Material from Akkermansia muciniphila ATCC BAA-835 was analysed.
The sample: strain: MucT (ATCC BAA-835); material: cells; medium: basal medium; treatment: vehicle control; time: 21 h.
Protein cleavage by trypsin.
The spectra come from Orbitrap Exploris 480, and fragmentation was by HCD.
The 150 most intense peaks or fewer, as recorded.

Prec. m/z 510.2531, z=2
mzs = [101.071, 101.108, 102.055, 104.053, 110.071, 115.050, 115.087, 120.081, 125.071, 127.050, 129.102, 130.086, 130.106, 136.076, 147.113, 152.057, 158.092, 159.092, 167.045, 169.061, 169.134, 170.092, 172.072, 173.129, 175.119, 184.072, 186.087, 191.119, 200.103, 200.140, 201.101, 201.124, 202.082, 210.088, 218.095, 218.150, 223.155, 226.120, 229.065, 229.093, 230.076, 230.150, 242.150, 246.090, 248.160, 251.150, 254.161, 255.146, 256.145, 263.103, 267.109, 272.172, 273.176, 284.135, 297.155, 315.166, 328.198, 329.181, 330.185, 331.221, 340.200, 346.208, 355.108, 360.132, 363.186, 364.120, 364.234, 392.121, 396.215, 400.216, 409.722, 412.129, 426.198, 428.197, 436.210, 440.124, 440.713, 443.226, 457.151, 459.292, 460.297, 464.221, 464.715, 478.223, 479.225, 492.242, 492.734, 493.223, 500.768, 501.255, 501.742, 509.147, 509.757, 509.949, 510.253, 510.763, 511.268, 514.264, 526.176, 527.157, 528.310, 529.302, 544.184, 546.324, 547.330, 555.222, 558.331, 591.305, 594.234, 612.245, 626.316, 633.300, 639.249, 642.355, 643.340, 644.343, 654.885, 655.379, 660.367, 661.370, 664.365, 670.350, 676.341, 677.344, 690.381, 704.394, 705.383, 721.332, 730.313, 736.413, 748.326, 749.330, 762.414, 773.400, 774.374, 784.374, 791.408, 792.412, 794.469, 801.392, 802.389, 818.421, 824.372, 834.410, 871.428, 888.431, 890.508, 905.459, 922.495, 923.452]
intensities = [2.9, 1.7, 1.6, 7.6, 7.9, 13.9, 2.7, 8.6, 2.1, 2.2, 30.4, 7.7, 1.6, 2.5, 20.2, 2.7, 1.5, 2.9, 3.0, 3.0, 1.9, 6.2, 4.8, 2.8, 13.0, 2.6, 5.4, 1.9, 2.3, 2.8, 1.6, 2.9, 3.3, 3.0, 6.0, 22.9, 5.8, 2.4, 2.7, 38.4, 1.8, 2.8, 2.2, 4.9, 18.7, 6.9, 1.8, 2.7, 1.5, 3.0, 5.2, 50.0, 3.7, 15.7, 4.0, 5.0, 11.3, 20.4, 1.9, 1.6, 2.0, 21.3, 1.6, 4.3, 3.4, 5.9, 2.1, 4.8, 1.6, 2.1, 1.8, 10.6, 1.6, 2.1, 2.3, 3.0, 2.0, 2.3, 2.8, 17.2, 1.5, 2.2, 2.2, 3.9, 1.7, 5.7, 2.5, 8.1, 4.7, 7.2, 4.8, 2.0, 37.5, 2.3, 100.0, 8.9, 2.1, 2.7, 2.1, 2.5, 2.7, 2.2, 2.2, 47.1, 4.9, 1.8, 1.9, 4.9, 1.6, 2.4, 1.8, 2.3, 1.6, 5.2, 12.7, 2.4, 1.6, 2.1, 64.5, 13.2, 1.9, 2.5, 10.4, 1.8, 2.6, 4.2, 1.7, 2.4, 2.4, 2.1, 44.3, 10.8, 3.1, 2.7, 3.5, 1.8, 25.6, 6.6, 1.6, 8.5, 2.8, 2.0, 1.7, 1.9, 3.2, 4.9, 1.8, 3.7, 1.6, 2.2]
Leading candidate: GGNMNSIQAK (confidence 0.99)
Molecular formula: C40H70N14O15S; Backbone bonds with an ion: 8 of 9; Source protein: Uncharacterized protein (Amuc_1828, B2UN35); Taxon: Akkermansia muciniphila; Neutral mass: 1018.492 Da; Stretches of unproven order: none
What each peak is: 101.07 (immonium Q), 101.11 (immonium K), 104.05 (immonium M), 115.05 (b2), 129.10 (y1-H2O), 130.09 (y1-NH3), 130.11 (y1-H2O isotope), 147.11 (y1), 172.07 (int GN), 184.07 (int NS-H2O), 200.10 (int QA), 200.14 (y2-H2O), 201.10 (a3), 201.12 (y2-NH3), 202.08 (int NS), 218.10 (int NM-CO), 218.15 (y2), 229.09 (b3), 242.15 (int IQ), 246.09 (int NM), 297.16 (int NSI-H2O), 315.17 (int NSI), 328.20 (y3-H2O), 329.18 (y3-NH3), 330.19 (y3-NH3 isotope), 346.21 (y3), 360.13 (b4), 400.22 (int SIQA), 443.23 (int NSIQ), 457.15 (b5-NH3), 459.29 (y4), 460.30 (y4 isotope), 501.74 (precursor-NH3++), 510.25 (precursor++), 528.31 (y5-H2O), 529.30 (y5-NH3), 544.18 (b6-NH3), 546.32 (y5), 547.33 (y5 isotope), 642.36 (y6-H2O), 643.34 (y6-NH3), 644.34 (y6-NH3 isotope), 660.37 (y6), 661.37 (y6 isotope), 773.40 (y7-H2O), 774.37 (y7-NH3), 791.41 (y7), 792.41 (y7 isotope), 888.43 (y8-NH3)